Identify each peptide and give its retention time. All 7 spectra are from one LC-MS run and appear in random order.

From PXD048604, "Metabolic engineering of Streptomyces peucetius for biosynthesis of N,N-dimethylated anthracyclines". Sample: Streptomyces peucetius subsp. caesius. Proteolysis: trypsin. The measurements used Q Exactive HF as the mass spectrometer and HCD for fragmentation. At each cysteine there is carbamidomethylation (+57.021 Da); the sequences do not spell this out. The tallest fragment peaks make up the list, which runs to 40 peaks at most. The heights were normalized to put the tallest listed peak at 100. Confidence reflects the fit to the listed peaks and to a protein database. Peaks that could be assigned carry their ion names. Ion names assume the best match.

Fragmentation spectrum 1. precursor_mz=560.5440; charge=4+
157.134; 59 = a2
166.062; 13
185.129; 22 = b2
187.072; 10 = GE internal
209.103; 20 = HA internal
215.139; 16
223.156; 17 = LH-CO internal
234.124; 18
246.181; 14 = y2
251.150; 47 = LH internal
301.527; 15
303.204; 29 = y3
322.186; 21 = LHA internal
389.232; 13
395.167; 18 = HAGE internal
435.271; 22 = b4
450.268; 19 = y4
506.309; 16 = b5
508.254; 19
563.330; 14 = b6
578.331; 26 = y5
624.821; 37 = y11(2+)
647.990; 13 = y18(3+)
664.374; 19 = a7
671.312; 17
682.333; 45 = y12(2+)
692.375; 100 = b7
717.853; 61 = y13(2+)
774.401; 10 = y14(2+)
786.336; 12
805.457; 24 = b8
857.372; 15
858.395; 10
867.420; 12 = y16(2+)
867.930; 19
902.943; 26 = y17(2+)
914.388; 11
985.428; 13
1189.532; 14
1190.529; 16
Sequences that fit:
1. ALLHAGEIADQAREADQFGVK - 99%
Eluted at 42.3 min

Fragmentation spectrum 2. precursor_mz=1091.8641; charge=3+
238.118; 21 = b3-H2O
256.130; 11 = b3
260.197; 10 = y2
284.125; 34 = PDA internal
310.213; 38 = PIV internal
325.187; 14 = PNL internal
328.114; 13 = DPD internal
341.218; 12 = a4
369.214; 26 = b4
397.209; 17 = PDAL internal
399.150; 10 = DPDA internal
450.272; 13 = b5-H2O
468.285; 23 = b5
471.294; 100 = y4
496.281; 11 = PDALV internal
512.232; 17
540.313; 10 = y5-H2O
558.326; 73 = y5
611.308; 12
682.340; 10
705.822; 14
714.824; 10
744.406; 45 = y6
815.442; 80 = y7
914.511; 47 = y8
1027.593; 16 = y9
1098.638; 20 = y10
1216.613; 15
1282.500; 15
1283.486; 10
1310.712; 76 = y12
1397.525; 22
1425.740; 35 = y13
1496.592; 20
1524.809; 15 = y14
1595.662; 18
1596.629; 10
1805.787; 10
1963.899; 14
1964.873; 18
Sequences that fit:
1. GTPIVVDCGRGEDETYVDPDALVAWSPNLK - 99%
Eluted at 60.4 min

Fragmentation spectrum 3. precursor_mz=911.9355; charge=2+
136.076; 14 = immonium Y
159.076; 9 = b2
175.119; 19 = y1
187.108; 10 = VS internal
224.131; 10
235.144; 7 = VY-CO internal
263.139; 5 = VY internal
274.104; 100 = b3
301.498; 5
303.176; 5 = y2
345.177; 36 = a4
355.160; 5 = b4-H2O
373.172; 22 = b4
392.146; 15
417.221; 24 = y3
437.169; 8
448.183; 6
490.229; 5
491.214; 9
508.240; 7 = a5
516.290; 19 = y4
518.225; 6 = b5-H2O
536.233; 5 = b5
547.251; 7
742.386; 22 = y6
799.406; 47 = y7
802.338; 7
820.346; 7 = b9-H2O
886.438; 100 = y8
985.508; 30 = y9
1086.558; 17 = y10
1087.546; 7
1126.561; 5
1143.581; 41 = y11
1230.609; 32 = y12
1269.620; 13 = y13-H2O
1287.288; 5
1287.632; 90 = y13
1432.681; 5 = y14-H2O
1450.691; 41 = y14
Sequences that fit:
1. TGDVYGSGTVSGPEVNQR - 99%
Eluted at 29.5 min

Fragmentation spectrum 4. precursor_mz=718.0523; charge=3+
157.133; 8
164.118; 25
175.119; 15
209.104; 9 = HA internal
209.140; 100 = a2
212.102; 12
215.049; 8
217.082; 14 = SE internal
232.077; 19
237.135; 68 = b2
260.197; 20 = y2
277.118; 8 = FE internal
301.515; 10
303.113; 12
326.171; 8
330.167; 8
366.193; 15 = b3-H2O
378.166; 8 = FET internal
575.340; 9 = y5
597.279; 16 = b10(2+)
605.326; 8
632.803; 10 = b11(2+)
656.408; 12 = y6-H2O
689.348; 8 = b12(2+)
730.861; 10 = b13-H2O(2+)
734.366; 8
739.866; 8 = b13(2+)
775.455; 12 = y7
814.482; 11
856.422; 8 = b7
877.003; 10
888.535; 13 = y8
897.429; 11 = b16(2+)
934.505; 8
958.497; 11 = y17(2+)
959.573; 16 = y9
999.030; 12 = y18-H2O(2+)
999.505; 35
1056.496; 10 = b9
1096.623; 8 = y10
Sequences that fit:
1. HVFETIEAEHALTVSEVLK - 99%
Eluted at 50.8 min

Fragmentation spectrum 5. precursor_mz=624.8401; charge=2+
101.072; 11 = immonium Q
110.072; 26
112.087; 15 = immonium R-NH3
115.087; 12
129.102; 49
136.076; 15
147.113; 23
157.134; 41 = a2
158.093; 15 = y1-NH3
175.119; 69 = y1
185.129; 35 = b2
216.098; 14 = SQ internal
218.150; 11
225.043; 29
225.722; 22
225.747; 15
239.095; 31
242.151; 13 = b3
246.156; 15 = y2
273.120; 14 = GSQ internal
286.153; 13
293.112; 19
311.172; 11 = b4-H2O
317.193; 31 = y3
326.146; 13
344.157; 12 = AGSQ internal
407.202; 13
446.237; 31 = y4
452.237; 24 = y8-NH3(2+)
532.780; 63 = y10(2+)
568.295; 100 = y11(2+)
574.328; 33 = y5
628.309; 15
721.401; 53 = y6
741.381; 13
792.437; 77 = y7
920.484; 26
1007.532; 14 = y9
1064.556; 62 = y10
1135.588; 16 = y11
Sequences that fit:
1. IAGSQAFKEAAR - 99%
Eluted at 24.9 min

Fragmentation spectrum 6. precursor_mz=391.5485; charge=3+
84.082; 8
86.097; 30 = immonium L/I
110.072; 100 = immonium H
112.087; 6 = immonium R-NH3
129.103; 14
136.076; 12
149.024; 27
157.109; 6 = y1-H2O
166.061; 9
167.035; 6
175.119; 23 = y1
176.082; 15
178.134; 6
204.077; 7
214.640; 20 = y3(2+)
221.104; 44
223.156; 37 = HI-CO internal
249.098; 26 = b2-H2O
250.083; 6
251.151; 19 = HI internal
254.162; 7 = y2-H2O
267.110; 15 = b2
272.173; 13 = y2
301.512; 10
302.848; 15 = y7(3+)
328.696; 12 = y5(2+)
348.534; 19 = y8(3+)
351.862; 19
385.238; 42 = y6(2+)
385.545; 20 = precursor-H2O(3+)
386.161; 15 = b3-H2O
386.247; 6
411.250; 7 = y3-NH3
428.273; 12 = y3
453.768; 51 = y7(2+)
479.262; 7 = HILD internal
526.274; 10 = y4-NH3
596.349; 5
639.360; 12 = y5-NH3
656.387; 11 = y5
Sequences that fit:
1. EHHILDRPR - 99%
Eluted at 18.2 min

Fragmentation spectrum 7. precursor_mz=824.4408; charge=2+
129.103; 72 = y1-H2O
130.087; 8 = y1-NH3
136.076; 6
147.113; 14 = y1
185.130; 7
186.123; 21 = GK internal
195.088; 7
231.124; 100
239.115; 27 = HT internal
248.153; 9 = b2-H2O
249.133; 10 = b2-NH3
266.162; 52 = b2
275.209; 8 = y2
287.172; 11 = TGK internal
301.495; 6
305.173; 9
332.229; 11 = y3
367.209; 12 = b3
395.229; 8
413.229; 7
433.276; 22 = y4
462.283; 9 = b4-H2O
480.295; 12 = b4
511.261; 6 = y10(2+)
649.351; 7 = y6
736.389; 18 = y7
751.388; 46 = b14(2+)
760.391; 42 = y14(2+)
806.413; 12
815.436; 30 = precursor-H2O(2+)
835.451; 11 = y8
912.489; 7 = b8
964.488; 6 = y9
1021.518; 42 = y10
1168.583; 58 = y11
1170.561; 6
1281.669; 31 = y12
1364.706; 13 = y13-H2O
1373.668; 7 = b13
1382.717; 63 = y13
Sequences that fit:
1. KHTIFGEVSSETGKK - 99%
Eluted at 25.7 min